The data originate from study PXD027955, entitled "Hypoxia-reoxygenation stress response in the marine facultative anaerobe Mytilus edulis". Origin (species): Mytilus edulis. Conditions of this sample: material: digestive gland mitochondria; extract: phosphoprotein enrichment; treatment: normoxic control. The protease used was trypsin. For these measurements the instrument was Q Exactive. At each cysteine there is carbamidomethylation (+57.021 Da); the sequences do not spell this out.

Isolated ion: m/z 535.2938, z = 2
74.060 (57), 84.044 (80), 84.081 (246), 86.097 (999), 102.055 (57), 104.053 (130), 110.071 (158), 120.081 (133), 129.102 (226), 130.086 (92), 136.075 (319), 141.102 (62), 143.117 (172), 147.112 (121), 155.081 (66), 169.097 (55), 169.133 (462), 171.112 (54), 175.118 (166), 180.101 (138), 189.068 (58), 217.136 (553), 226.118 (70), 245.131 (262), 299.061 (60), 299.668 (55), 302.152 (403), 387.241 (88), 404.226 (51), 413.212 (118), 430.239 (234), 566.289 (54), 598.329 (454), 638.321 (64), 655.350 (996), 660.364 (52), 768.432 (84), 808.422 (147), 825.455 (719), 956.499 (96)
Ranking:
* IMGIGPAPASR (confidence 99%)
Chemical formula: C46H80N14O13S
Theoretical neutral mass: 1068.5750 Da
Precursor mass error: -1.8 ppm
Share of listed intensity explained: 72%
Backbone bonds with an ion: 7 of 10
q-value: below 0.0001
Precursor neutral mass: 1068.573 Da
Order not shown by the fragments: P6-A7, P8-S10
Matched peaks:
  86.097 Imm-L/I
  655.350 y_7
  825.455 y_9
  217.136 a_2
  598.329 y_6
  302.152 b_3
  245.131 b_2
  430.239 y_4
  143.117 internal GI-28
  175.118 y_1
  808.422 y_9-17
  104.053 Imm-M
  413.212 y_4-17
  956.499 y_10
  768.432 y_8
  226.118 internal GPA
  155.081 internal GP
  638.321 y_7-17
  141.102 internal PA-28
  189.068 internal MG
  299.668 y_6^2
  169.097 internal PA
  171.112 internal GI
  404.226 y_9-18^2